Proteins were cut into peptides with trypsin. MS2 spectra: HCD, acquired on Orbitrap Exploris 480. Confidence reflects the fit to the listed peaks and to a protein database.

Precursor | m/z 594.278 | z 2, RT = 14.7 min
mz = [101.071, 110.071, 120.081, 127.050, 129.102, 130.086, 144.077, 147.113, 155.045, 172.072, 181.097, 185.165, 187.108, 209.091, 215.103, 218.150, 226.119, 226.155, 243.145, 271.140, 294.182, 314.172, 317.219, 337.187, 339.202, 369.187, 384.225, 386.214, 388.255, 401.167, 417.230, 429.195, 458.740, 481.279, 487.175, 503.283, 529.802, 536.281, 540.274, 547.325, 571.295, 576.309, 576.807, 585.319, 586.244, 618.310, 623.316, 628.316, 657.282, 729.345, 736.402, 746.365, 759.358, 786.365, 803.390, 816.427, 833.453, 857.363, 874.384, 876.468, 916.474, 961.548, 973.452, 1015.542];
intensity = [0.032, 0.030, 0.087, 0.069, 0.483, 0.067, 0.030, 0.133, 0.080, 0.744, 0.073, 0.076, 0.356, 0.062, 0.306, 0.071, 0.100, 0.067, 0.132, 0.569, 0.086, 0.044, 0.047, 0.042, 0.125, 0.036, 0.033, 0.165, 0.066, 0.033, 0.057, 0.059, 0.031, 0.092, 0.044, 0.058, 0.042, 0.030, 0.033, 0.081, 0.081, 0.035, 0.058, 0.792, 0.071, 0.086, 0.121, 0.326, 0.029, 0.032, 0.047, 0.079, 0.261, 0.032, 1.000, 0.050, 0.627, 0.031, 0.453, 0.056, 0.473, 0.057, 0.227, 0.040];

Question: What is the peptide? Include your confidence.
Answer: DVVDMGGQPNR [0.99]

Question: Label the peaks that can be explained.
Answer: 101.071 (imm. Q), 187.108 (a2), 215.103 (b2), 314.172 (b3), 369.187 (y3-NH3), 386.214 (y3), 429.195 (b4), 571.295 (y5), 628.316 (y6), 759.358 (y7), 857.363 (y8-NH3), 874.384 (y8), 973.452 (y9)
Likely also present: GNVIGQDDAVAK, 2+, precursor 593.80. Ions: 147.113 (y1), 172.072 (b2), 218.150 (y2), 271.140 (b3), 317.219 (y3), 384.225 (b4), 388.255 (y4), 503.283 (y5), 618.310 (y6), 746.365 (y7), 803.390 (y8), 916.474 (y9), 1015.542 (y10)